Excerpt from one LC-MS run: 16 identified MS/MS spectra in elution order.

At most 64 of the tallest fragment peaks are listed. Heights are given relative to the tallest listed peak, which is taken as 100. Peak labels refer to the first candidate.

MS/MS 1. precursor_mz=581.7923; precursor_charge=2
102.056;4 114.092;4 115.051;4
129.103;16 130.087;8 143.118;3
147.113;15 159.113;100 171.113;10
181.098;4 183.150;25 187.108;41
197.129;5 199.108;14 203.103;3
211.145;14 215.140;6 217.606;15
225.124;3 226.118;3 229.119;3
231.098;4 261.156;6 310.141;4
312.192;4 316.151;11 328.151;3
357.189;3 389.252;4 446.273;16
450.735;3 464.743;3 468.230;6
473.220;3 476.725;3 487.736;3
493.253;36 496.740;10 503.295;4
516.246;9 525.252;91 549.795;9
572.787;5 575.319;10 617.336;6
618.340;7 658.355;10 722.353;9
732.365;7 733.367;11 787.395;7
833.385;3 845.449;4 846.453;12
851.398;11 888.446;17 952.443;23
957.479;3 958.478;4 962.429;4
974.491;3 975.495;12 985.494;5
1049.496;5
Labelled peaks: y1 at 147.113, y2 at 389.252, y3 at 446.273, y4 at 575.319, y5 at 722.353, y6 at 851.398, y7 at 952.443, y7++ at 476.725, y8 at 1049.496, y8++ at 525.252, b2 at 211.145, b3 at 312.192, y1-H2O at 129.103, y1-NH3 at 130.087, y5-CH4SO at 658.355, y6-CH4SO at 787.395, y6-H2O at 833.385, y7-CH4SO at 888.446, y8-CH4SO at 985.494, y8-CH4SO++ at 493.253, y8-H2O++ at 516.246, a2 at 183.150, prec-CH4SO++ at 549.795, prec-H2O++ at 572.787, int(PTE-H2O) at 310.141, int(PTE) at 328.151, immonium E at 102.056
Candidate: LPTEM[+15.9949]EGK[+114.0429]K
Probability correct: 0.99
Modified residues: oxidation on M5 and a diglycine remnant of ubiquitin on K8 | Calculated monoisotopic mass: 1161.5700 Da | Mass error: +0.1 ppm | Explained intensity: 52% | Measured neutral mass: 1161.570 Da

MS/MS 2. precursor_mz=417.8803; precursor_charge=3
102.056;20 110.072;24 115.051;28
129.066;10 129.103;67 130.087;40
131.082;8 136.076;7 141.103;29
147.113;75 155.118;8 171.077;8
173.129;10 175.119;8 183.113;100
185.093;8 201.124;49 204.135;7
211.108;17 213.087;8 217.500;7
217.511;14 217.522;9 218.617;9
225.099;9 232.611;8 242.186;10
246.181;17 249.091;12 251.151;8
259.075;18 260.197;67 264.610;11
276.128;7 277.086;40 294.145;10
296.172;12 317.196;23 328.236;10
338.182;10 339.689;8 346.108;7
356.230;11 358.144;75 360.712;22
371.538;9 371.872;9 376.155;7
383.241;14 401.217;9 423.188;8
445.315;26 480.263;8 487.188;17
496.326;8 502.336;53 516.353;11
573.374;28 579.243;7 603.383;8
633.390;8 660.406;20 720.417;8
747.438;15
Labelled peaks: y1 at 147.113, y2 at 260.197, y3 at 502.336, y4 at 573.374, y5 at 660.406, y6 at 747.438, b3 at 376.155, y1-H2O at 129.103, y1-NH3 at 130.087, y2-H2O at 242.186, b2-H2O at 211.108, b3-H2O at 358.144, b4-H2O at 487.188, a1 at 102.056, a2 at 201.124, int(SAK[+114.0429]) at 401.217
Candidate: EVM[+15.9949]ESSAK[+114.0429]IK
Probability correct: 0.98
Modified residues: oxidation on M3 and a diglycine remnant of ubiquitin on K8 | Calculated monoisotopic mass: 1250.6177 Da | Mass error: +1.1 ppm | Explained intensity: 46% | Measured neutral mass: 1250.619 Da

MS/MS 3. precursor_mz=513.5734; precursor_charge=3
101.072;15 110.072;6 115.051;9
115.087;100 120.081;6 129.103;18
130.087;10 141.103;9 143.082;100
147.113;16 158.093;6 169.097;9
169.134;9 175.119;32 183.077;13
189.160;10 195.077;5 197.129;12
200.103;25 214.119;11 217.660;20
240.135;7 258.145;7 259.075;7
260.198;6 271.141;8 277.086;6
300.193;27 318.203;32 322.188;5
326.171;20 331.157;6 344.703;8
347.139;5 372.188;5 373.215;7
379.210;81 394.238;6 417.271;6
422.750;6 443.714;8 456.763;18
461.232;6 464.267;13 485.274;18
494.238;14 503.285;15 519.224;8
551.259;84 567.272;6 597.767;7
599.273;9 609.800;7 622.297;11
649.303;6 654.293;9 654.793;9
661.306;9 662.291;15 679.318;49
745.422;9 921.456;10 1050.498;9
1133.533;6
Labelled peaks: y1 at 175.119, y2 at 322.188, y3 at 379.210, y4 at 494.238, y5 at 551.259, y6 at 679.318, y7 at 921.456, y7++ at 461.232, y8 at 1050.498, y9++ at 599.273, b2 at 143.082, b3 at 214.119, y1-NH3 at 158.093, y6-H2O at 661.306, y6-NH3 at 662.291, y6-H2O++ at 331.157, y9-CH4SO at 1133.533, y9-CH4SO++ at 567.272, y10-H2O++ at 654.293, y10-NH3++ at 654.793, a2 at 115.087, int(AQ) at 200.103, int(M[+15.9949]E-H2O) at 259.075, int(AAQ) at 271.141, int(M[+15.9949]E) at 277.086, int(AQM[+15.9949]) at 347.139, int(EK[+114.0429]) at 372.188, int(M[+15.9949]EK[+114.0429]) at 519.224, immonium Q at 101.072, immonium F at 120.081
Candidate: AAAQM[+15.9949]EK[+114.0429]QGDGFR
Probability correct: 0.99
Modified residues: oxidation on M5 and a diglycine remnant of ubiquitin on K7 | Calculated monoisotopic mass: 1537.6943 Da | Mass error: +2.6 ppm | Explained intensity: 63% | Measured neutral mass: 1537.698 Da

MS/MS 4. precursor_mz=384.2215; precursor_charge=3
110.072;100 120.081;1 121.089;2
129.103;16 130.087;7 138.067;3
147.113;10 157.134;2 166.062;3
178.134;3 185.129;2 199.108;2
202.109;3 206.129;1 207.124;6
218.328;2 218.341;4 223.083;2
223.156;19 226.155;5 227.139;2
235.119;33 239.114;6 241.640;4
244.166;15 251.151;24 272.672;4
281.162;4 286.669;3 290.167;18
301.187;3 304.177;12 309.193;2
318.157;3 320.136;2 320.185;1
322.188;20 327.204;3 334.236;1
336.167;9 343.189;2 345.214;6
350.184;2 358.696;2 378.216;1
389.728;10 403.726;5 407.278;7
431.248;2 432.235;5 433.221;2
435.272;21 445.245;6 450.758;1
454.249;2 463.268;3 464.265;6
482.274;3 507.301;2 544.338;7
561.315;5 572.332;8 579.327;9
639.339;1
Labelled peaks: y1 at 147.113, y2 at 244.166, y3 at 345.214, y4 at 482.274, y4++ at 241.640, y5 at 579.327, y5++ at 290.167, y6++ at 358.696, y8++ at 450.758, y9++ at 507.301, b2 at 251.151, b3 at 322.188, b4 at 435.272, b5 at 572.332, b5++ at 286.669, b7++ at 403.726, b8++ at 454.249, y1-H2O at 129.103, y1-NH3 at 130.087, y2-H2O at 226.155, y2-NH3 at 227.139, y3-H2O at 327.204, y4-H2O at 464.265, y5-H2O at 561.315, y5-H2O++ at 281.162, y6-NH3++ at 350.184, b3-H2O at 304.177, b8-H2O++ at 445.245, a2 at 223.156, a4 at 407.278, a5 at 544.338, prec-H2O+++ at 378.216, int(LA-CO) at 157.134, int(LA) at 185.129, int(TP) at 199.108, int(HP-CO) at 207.124, int(HP) at 235.119, int(HT) at 239.114, int(PHT-H2O) at 318.157, int(PHT) at 336.167, int(PHTP) at 433.221, immonium H at 110.072
Candidate: HLALHPHTPK
Probability correct: 0.99
Modified residues: none | Calculated monoisotopic mass: 1149.6407 Da | Mass error: +1.7 ppm | Explained intensity: 87% | Measured neutral mass: 1149.643 Da

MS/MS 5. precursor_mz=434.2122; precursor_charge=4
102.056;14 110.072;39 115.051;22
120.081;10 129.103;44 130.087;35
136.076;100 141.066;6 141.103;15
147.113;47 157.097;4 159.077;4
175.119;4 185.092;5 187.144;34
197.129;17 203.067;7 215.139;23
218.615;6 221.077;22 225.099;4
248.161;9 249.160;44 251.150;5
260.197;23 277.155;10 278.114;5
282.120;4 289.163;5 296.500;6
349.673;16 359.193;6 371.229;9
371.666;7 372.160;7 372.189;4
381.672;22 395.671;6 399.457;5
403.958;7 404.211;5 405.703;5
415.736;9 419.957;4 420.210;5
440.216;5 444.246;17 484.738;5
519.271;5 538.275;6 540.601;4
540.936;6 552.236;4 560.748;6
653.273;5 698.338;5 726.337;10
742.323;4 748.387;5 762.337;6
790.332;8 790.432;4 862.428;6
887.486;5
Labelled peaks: y1 at 147.113, y2 at 260.197, b3 at 372.160, b6 at 653.273, b7 at 790.332, b7++ at 395.671, b10++ at 552.236, y1-H2O at 129.103, y1-NH3 at 130.087, y3-H2O at 371.229, b7-CH4SO at 726.337, a2 at 197.129, a7 at 762.337, int(HSG) at 282.120, immonium E at 102.056, immonium H at 110.072
Candidate: [-17.0265]-QLM[+15.9949]HSGHPSEK[+114.0429]EIK
Probability correct: 0.90
Modified residues: cyclisation to pyroglutamate on the N-terminus, oxidation on M3 and a diglycine remnant of ubiquitin on K11 | Calculated monoisotopic mass: 1732.8203 Da | Mass error: -0.3 ppm | Explained intensity: 34% | Measured neutral mass: 1732.820 Da

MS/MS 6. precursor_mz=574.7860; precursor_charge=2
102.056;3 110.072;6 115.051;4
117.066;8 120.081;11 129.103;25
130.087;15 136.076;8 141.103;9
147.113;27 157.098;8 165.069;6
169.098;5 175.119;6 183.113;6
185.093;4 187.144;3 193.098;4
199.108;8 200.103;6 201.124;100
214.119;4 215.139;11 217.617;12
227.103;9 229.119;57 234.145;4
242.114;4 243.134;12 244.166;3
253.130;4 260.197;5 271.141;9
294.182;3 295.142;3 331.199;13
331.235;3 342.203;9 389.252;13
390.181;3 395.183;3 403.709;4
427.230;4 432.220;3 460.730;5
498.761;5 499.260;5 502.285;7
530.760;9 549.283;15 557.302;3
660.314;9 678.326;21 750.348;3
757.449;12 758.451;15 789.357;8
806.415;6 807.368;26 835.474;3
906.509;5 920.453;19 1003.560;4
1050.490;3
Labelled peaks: y1 at 147.113, y2 at 389.252, y3 at 549.283, y4 at 678.326, y5 at 807.368, y6 at 920.453, y6++ at 460.730, b2 at 229.119, b3 at 342.203, y1-H2O at 129.103, y1-NH3 at 130.087, y4-H2O at 660.314, y5-H2O at 789.357, y5-H2O++ at 395.183, a2 at 201.124, int(LE-CO) at 215.139, int(LE) at 243.134, immonium E at 102.056
Candidate: DLLEEC[+57.0215]K[+114.0429]K
Probability correct: 0.99
Modified residues: carbamidomethylation on C6 and a diglycine remnant of ubiquitin on K7 | Calculated monoisotopic mass: 1147.5543 Da | Mass error: +2.7 ppm | Explained intensity: 58% | Measured neutral mass: 1147.557 Da

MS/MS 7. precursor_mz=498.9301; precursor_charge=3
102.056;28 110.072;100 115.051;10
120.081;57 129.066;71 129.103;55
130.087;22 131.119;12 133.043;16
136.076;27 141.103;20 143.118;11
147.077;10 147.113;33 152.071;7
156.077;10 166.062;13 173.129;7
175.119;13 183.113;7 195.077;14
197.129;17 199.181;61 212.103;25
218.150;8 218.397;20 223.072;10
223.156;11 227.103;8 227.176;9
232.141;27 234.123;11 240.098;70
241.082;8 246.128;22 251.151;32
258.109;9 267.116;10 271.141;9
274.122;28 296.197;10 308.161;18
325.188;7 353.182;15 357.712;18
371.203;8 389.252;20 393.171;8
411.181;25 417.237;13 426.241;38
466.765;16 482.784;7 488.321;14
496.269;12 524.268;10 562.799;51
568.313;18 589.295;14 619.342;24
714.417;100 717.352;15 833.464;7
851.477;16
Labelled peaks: y1 at 147.113, y2 at 389.252, y3 at 488.321, y5 at 714.417, y5++ at 357.712, y6 at 851.477, y6++ at 426.241, y7++ at 482.784, y8++ at 562.799, y9++ at 619.342, b2 at 258.109, y1-H2O at 129.103, y1-NH3 at 130.087, y6-H2O at 833.464, y6-H2O++ at 417.237, b2-H2O at 240.098, b2-NH3 at 241.082, b3-H2O at 353.182, a1 at 102.056, int(IH-CO) at 223.156, int(PE) at 227.103, int(LC[+57.0215]-CO) at 246.128, int(IH) at 251.151, int(LC[+57.0215]) at 274.122, int(C[+57.0215]IH) at 411.181, int(LC[+57.0215]IH) at 524.268, int(PEVK[+114.0429]) at 568.313, immonium H at 110.072, immonium C(cam) at 133.043
Candidate: EQLC[+57.0215]IHPEVK[+114.0429]K
Probability correct: 0.99
Modified residues: carbamidomethylation on C4 and a diglycine remnant of ubiquitin on K10 | Calculated monoisotopic mass: 1493.7660 Da | Mass error: +1.6 ppm | Explained intensity: 57% | Measured neutral mass: 1493.768 Da

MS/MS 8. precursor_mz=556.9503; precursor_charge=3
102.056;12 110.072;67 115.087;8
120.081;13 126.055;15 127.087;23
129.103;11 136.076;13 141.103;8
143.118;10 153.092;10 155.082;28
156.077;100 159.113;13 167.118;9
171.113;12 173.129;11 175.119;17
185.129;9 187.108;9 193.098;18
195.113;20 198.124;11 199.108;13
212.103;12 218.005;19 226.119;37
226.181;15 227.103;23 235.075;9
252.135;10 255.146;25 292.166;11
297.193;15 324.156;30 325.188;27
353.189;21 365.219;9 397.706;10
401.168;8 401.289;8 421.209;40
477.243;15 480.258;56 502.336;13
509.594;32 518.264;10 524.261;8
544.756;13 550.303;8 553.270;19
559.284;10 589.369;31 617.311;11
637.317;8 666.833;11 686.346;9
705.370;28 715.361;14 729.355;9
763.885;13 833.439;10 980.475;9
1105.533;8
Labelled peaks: y1 at 175.119, y3 at 401.289, y4 at 502.336, y5 at 589.369, y7 at 833.439, y8 at 980.475, b2 at 187.108, a2 at 159.113, immonium E at 102.056
Candidate: VSM[+15.9949]LK[+114.0429]M[+15.9949]DESTLLR
Probability correct: 0.90
Modified residues: oxidation on M3, a diglycine remnant of ubiquitin on K5 and oxidation on M6 | Calculated monoisotopic mass: 1667.8222 Da | Mass error: +4.1 ppm | Explained intensity: 11% | Measured neutral mass: 1667.829 Da

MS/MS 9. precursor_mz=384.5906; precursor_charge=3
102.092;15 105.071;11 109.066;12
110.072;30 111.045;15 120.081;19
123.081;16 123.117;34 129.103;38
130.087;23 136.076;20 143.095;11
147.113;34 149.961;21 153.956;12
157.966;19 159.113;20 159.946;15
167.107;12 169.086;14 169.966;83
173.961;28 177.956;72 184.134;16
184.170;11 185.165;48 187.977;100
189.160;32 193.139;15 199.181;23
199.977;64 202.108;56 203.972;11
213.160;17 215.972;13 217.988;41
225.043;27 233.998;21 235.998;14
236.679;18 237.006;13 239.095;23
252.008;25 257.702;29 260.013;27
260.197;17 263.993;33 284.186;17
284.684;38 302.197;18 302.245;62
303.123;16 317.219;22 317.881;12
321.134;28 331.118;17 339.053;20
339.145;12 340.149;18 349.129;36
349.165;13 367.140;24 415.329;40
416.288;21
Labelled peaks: y1 at 147.113, y2 at 260.197, y3 at 317.219, y3++ at 159.113, y4 at 416.288, y1-H2O at 129.103, y1-NH3 at 130.087, a2 at 199.181
Candidate: LLK[+114.0429]PAVVGIK
Probability correct: 0.90
Modified residues: a diglycine remnant of ubiquitin on K3 | Calculated monoisotopic mass: 1150.7438 Da | Mass error: +5.4 ppm | Explained intensity: 12% | Measured neutral mass: 1150.750 Da

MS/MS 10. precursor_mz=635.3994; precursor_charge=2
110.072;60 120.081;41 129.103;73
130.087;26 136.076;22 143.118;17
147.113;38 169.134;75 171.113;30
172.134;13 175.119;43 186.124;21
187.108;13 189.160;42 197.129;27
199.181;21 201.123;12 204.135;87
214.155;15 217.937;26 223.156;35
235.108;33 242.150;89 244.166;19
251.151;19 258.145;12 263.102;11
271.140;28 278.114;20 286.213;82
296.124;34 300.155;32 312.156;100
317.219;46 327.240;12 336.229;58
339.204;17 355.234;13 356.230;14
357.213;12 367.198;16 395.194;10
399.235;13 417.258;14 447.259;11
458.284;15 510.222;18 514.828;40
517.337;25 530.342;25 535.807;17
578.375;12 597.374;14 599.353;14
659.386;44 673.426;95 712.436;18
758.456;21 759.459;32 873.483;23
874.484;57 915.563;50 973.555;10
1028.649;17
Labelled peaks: y1 at 147.113, y2 at 204.135, y3 at 317.219, y5 at 517.337, y7 at 673.426, y8 at 915.563, y8++ at 458.284, y9 at 1028.649, y9++ at 514.828, b3 at 242.150, b4 at 355.234, b5 at 597.374, y1-H2O at 129.103, y1-NH3 at 130.087, y2-H2O at 186.124, y2-NH3 at 187.108, a3 at 214.155, a4 at 327.240, int(GVT) at 258.145, int(GVTV) at 357.213, int(K[+114.0429]GV) at 399.235
Candidate: AGIIK[+114.0429]GVTVIGK
Probability correct: 0.99
Modified residues: a diglycine remnant of ubiquitin on K5 | Calculated monoisotopic mass: 1268.7816 Da | Mass error: +2.1 ppm | Explained intensity: 36% | Measured neutral mass: 1268.784 Da

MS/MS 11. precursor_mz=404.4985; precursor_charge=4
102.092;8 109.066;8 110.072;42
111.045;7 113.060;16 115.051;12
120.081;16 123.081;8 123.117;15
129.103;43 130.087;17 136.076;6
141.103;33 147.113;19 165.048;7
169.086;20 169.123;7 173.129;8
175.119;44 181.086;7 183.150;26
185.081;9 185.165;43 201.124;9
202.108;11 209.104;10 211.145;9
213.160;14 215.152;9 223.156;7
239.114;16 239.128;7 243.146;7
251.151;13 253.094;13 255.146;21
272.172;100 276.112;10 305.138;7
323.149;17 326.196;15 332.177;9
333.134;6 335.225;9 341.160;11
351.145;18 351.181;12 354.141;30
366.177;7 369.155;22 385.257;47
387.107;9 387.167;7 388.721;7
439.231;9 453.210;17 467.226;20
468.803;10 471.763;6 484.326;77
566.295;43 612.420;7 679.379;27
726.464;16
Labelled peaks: y1 at 175.119, y2 at 272.172, y3 at 385.257, y4 at 484.326, y5 at 726.464, y7++ at 468.803, y10++++ at 326.196, b2 at 213.160, b5 at 566.295, b6 at 679.379, b7++ at 388.721, y2-NH3 at 255.146, a2 at 185.165, int(VT-CO) at 173.129, int(IP-CO) at 183.150, int(VT) at 201.124, int(IP) at 211.145, int(TH) at 239.114, int(HD) at 253.094, int(THD) at 354.141, int(HDI) at 366.177, int(VTHD) at 453.210, int(THDI) at 467.226, immonium H at 110.072
Candidate: IVTHDIPIK[+114.0429]VIPR
Probability correct: 0.99
Modified residues: a diglycine remnant of ubiquitin on K9 | Calculated monoisotopic mass: 1613.9617 Da | Mass error: +2.0 ppm | Explained intensity: 58% | Measured neutral mass: 1613.965 Da

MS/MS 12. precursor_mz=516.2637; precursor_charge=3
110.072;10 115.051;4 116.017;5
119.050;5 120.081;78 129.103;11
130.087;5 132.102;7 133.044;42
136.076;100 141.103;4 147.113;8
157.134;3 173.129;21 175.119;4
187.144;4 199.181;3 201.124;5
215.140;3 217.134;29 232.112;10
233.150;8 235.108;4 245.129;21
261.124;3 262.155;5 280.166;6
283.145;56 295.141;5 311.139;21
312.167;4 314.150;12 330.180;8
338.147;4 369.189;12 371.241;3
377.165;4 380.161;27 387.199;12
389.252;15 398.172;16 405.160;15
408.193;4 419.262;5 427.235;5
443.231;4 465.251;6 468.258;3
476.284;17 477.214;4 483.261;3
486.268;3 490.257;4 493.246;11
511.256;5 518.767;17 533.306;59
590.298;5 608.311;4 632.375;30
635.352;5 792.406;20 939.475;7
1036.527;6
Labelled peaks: y1 at 147.113, y2 at 389.252, y3 at 476.284, y4 at 533.306, y5 at 632.375, y6 at 792.406, y7 at 939.475, y8 at 1036.527, y8++ at 518.767, b2 at 311.139, b3 at 398.172, b4 at 511.256, b5 at 608.311, y1-H2O at 129.103, y1-NH3 at 130.087, y2-H2O at 371.241, b3-H2O at 380.161, b4-H2O at 493.246, b5-H2O at 590.298, a2 at 283.145, a4 at 483.261, int(SL-CO) at 173.129, int(SL) at 201.124, int(PF-CO) at 217.134, int(FS) at 235.108, int(PF) at 245.129, int(SK[+114.0429]-H2O) at 312.167, int(SK[+114.0429]) at 330.180, int(GSK[+114.0429]-H2O) at 369.189, int(GSK[+114.0429]) at 387.199, int(PFC[+57.0215]) at 405.160, int(VGSK[+114.0429]) at 486.268, immonium F at 120.081, immonium C(cam) at 133.044, immonium Y at 136.076
Candidate: YFSLPFC[+57.0215]VGSK[+114.0429]K
Probability correct: 0.99
Modified residues: carbamidomethylation on C7 and a diglycine remnant of ubiquitin on K11 | Calculated monoisotopic mass: 1545.7650 Da | Mass error: +2.8 ppm | Explained intensity: 82% | Measured neutral mass: 1545.769 Da

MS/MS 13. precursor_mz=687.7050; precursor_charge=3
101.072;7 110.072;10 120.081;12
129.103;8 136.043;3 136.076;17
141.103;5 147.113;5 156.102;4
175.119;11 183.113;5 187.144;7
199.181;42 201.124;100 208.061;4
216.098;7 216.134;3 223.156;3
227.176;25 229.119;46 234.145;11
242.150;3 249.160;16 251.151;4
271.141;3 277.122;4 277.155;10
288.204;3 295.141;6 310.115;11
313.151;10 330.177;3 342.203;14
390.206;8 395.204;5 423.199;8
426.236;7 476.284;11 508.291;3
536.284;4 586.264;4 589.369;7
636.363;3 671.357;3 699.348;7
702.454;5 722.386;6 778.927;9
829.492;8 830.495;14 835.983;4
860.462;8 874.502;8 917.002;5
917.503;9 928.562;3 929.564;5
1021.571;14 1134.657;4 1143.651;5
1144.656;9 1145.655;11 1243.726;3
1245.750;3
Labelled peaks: y1 at 147.113, y2 at 234.145, y3 at 476.284, y4 at 589.369, y5 at 702.454, y7 at 874.502, y8 at 1021.571, y9 at 1134.657, y10++ at 636.363, y12++ at 722.386, y13++ at 778.927, y14++ at 860.462, y15++ at 917.002, b2 at 229.119, b3 at 342.203, y1-H2O at 129.103, y2-H2O at 216.134, a2 at 201.124, int(IL-CO) at 199.181, int(HI-CO) at 223.156, int(IL) at 227.176, int(LY-CO) at 249.160, int(HI) at 251.151, int(LY) at 277.155, int(GDH) at 310.115, int(K[+114.0429]S) at 330.177, int(IGDH) at 423.199, immonium H at 110.072, immonium F at 120.081, immonium Y at 136.076, y15++ isotope at 917.503
Candidate: DILYIGDHIFGDILK[+114.0429]SK
Probability correct: 0.99
Modified residues: a diglycine remnant of ubiquitin on K15 | Calculated monoisotopic mass: 2060.0942 Da | Mass error: -0.5 ppm | Explained intensity: 70% | Measured neutral mass: 2060.093 Da

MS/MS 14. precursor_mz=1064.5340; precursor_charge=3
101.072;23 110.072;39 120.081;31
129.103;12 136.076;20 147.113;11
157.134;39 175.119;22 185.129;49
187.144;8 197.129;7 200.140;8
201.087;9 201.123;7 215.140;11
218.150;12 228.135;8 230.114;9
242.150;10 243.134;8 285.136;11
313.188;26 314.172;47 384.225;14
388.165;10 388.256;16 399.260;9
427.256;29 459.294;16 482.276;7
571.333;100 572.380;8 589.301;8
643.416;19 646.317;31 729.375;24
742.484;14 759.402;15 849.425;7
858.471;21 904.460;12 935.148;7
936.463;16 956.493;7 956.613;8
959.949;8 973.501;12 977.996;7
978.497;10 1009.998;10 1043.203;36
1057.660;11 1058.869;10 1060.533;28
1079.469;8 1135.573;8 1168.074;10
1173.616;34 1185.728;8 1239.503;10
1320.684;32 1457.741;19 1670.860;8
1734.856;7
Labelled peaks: y1 at 175.119, y5 at 589.301, y6 at 646.317, y7 at 759.402, y8 at 858.471, y9 at 973.501, y10 at 1060.533, y11 at 1173.616, y12 at 1320.684, y13 at 1457.741, y13++ at 729.375, b4 at 482.276, b16 at 1734.856, b17++ at 936.463, b18++ at 1009.998, y19-H2O++ at 978.497, b16-CH4SO at 1670.860, prec-CH4SO+++ at 1043.203, prec-NH3+++ at 1058.869, int(GAI) at 242.150, int(AGAI) at 313.188, immonium H at 110.072, immonium F at 120.081, immonium Y at 136.076
Candidate: IPDRPYSLFEGM[+15.9949]AGAIHFLSDVLGPETSR
Probability correct: 0.90
Modified residues: oxidation on M12 | Calculated monoisotopic mass: 3190.5757 Da | Mass error: +1.4 ppm | Explained intensity: 43% | Measured neutral mass: 3190.580 Da

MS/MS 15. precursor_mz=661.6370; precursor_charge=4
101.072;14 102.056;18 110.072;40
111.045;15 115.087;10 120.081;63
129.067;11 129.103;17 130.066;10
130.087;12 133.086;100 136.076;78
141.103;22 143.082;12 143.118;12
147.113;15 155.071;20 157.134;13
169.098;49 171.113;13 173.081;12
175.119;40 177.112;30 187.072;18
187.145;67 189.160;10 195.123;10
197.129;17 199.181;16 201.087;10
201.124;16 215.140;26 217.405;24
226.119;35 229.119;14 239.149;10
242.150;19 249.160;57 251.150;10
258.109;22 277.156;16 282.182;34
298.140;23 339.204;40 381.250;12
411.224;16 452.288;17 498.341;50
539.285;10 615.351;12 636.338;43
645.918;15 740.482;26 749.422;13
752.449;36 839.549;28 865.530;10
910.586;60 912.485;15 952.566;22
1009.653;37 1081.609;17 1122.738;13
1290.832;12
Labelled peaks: y1 at 175.119, y4 at 498.341, y5 at 740.482, y6 at 839.549, y7 at 910.586, y8 at 1009.653, y9 at 1122.738, y11 at 1290.832, y11++ at 645.918, b2 at 277.156, b5 at 615.351, b8 at 912.485, a2 at 249.160, int(IAG) at 242.150, int(AGE) at 258.109, int(LPA) at 282.182, int(PAE) at 298.140, int(PQL) at 339.204, int(PALV) at 381.250, int(LPAE) at 411.224, int(PALVA) at 452.288, int(PAEIAG) at 539.285, int(PQLPAE) at 636.338, immonium Q at 101.072, immonium E at 102.056, immonium Y at 136.076
Candidate: LYPQLPAEIAGEAPALVAVK[+114.0429]PLLR
Probability correct: 0.90
Modified residues: a diglycine remnant of ubiquitin on K20 | Calculated monoisotopic mass: 2642.5160 Da | Mass error: +1.1 ppm | Explained intensity: 46% | Measured neutral mass: 2642.519 Da

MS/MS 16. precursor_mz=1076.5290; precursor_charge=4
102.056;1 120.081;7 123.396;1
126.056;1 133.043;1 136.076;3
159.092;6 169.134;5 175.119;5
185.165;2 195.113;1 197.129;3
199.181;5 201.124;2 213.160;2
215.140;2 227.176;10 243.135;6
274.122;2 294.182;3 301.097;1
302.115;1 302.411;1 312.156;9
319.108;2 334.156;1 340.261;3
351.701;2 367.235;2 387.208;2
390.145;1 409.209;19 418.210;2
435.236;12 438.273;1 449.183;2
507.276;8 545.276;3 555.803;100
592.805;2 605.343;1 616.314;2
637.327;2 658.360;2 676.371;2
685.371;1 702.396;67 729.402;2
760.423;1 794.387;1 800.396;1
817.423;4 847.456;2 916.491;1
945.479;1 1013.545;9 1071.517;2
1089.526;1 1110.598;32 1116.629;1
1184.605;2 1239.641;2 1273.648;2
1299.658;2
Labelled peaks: y1 at 175.119, y3 at 435.236, y5 at 605.343, y6 at 702.396, y6++ at 351.701, y7 at 817.423, y8 at 916.491, y9 at 1013.545, y9++ at 507.276, y10 at 1110.598, y10++ at 555.803, y11 at 1239.641, b2 at 227.176, b3 at 340.261, b6 at 658.360, b7 at 729.402, b9 at 945.479, b11 at 1089.526, b13 at 1273.648, y3-NH3 at 418.210, y6-NH3 at 685.371, y7-NH3 at 800.396, b11-H2O at 1071.517, b12-H2O at 1184.605, a2 at 199.181, int(PV-CO) at 169.134, int(VL-CO) at 185.165, int(PP) at 195.113, int(PV) at 197.129, int(SL) at 201.124, int(VL) at 213.160, int(LT) at 215.140, int(LE) at 243.135, int(LC[+57.0215]) at 274.122, int(PPV) at 294.182, int(C[+57.0215]SA-H2O) at 301.097, int(WD) at 302.115, int(PVD) at 312.156, int(C[+57.0215]SA) at 319.108, int(FW) at 334.156, int(LLC[+57.0215]) at 387.208, int(C[+57.0215]SAA) at 390.145, int(PPVD) at 409.209, int(FWD) at 449.183, immonium E at 102.056, immonium F at 120.081, immonium C(cam) at 133.043, immonium Y at 136.076, immonium W at 159.092
Candidate: LLLC[+57.0215]SAATDGSLAFWDLTTM[+15.9949]LDHDSTVLEPPVDPGLPYR
Probability correct: 0.90
Modified residues: carbamidomethylation on C4 and oxidation on M20 | Calculated monoisotopic mass: 4302.0865 Da | Mass error: +0.1 ppm | Explained intensity: 93% | Measured neutral mass: 4302.087 Da

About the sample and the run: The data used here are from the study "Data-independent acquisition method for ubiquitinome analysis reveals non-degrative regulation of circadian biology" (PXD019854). Sampled organism(s): Homo sapiens. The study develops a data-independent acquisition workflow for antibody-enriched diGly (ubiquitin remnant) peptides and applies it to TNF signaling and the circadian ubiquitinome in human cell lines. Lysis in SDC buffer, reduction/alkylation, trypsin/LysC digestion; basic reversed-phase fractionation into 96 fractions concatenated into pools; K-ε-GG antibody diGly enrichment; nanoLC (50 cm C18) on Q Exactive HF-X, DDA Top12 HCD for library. Recorded for this sample: strain: U2OS; material: cells; treatment: MG132 (proteasome inhibitor); dose: 10 µM; time: 4 h; medium: DMEM with 10% fetal bovine serum; extract: diGly (K-ε-GG) antibody enrichment; fraction: pool P2. Proteolysis: trypsin. Fragmentation type: HCD.